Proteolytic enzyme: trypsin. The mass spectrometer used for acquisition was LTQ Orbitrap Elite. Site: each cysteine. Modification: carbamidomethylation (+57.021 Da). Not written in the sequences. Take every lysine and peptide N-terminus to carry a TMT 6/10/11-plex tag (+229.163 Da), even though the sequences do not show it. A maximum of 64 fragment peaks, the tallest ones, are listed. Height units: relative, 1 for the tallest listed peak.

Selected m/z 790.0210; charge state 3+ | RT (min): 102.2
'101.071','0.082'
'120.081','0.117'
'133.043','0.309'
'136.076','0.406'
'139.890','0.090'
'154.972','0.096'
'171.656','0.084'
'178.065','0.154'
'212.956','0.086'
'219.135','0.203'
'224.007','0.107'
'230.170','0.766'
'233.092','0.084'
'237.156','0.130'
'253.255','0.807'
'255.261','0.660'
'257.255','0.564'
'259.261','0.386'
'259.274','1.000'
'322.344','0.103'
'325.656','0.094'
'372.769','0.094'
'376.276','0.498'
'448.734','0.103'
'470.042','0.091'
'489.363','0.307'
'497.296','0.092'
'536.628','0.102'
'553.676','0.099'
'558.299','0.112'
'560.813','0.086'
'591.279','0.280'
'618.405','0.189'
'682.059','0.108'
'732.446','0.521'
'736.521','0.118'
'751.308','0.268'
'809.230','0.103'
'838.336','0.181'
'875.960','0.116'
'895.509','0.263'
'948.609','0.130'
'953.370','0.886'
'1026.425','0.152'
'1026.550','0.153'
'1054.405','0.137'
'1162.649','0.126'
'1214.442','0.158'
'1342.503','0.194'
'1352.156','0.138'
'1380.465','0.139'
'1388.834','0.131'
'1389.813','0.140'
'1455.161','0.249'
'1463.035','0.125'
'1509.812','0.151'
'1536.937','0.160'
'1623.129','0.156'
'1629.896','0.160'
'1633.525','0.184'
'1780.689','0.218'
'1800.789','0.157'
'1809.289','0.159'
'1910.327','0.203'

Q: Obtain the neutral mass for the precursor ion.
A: 2367.041 Da, found by subtracting 1.00728 from the m/z and multiplying the difference by 3.

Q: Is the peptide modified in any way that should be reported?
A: No, there is none to report.

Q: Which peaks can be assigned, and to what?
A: y1 376.28 | y2 489.36 | y3 618.41 | y4 732.45 | y5 895.51 | y6 1026.55 | b4 591.28 | b5 751.31 | b6 838.34 | b7 953.37 | b8 1054.41 | b9 1214.44 | b10 1342.50 | a8 1026.43 | Imm-Q 101.07 | Imm-C(cam) 133.04 | Imm-Y 136.08 | cleaved tag 230.17

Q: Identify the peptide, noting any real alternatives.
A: GCSGCSDTCQMYNELK - 0.99

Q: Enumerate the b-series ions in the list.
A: b4, b5, b6, b7, b8, b9 and b10.

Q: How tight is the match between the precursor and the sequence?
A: The m/z should be 790.0196 in theory, so the error is +1.8 ppm.